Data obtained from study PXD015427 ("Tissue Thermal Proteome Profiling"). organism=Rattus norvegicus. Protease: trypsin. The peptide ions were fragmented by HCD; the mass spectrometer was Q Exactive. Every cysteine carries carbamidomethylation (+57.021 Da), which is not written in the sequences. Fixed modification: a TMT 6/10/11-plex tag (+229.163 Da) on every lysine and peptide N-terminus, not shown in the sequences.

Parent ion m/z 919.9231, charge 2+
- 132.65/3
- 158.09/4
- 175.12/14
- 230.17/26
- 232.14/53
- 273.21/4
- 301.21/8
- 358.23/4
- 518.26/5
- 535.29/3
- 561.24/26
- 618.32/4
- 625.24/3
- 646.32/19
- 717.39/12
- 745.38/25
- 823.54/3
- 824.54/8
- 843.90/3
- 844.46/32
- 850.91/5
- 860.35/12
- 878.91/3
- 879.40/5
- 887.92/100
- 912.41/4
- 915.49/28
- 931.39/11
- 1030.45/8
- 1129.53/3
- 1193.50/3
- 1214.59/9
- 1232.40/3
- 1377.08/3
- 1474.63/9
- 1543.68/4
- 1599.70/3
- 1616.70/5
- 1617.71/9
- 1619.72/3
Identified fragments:
y1 +R	175.12
y2 +G	232.14
y5 +M(ox)MD	625.24
b1 +A	301.21
b2 +G	358.23
b3 +C	518.26
b4 +Q	646.32
b5 +V	745.38
b6 +V	844.46
b7 +A	915.49
b10 +PSD	1214.59
y1-NH3	158.09
y5-CH4SO	561.24
y8-CH4SO	860.35
y9-CH4SO	931.39
y11-CH4SO	1129.53
a1	273.21
a4	618.32
a5	717.39
p-CH4SO^2	887.92
cleaved tag	230.17
Leading candidate: AGCQVVAPSDM(ox)MDGR
Probability correct: 50%
Other contenders: AGCQVVAPSDMM(ox)DGR (50%)
The fragments leave the site open.
Protein: Delta-aminolevulinic acid dehydratase (Alad, P06214)